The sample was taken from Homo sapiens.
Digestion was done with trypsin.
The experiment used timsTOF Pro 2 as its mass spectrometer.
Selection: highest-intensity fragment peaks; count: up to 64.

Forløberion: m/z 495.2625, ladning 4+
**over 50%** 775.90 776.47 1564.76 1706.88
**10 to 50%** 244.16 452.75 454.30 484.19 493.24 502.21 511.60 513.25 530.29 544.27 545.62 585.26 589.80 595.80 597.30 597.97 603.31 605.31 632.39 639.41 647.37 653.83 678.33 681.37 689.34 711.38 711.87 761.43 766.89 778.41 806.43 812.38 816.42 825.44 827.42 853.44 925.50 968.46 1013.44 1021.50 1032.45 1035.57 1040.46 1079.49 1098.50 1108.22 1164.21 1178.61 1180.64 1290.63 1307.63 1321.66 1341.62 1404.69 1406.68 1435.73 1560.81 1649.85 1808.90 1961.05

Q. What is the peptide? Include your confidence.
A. GITGVEDKESWHGKPLPK (high)

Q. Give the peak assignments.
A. y7 776.47, y15 1706.88, y13++ 775.90, y6 639.41, y16+++ 603.31, y4 454.30, y13-H2O++ 766.89, y14 1649.85, y14++ 825.44, y2 244.16, y14-H2O++ 816.42, int. EDKE 502.21, y12++ 711.38

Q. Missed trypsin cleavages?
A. No cut occurred after K8, so the count is 1.

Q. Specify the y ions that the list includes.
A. y2, y4, y6, y7, y12, y13, y14, y15 and y16.

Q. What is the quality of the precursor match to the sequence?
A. m/z calculated: 495.2653. Resulting error: -5.6 ppm.

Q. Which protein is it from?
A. Transketolase (TKT, P29401), residues 247 to 264.